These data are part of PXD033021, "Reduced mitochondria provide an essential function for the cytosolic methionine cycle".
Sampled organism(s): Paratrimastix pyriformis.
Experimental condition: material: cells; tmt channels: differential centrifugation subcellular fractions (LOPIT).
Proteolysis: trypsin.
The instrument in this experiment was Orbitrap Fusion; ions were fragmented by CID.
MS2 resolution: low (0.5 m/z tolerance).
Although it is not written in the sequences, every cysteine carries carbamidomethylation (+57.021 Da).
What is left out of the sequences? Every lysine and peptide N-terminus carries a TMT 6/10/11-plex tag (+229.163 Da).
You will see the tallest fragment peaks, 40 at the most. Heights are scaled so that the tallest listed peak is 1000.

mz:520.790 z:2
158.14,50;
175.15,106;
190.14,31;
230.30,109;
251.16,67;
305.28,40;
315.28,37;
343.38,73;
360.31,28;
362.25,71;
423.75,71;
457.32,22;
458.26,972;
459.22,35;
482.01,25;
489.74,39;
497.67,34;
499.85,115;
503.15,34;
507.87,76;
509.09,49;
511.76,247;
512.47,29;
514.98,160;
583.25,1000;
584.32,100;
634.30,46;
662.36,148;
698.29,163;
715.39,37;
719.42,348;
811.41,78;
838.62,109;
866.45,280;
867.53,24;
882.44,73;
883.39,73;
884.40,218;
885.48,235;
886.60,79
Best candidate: LDGFGFR [0.99]
Molecular formula: C46[13C]4H74N11[15N]O12
Intensity explained: 66%
Backbone bonds with an ion: 5 of 6
Order not shown by the fragments: G3-F4
Annotated peaks: y5 = 583.25, b2 = 458.26, b5 = 719.42, b6 = 866.45, p-H2O(2+) = 511.76, y6 = 698.29, b4 = 662.36, y1 = 175.15, y5+i = 584.32, b1 = 343.38, y3-NH3 = 362.25, y1-NH3 = 158.14, a1 = 315.28, b2+i = 459.22, b6+i = 867.53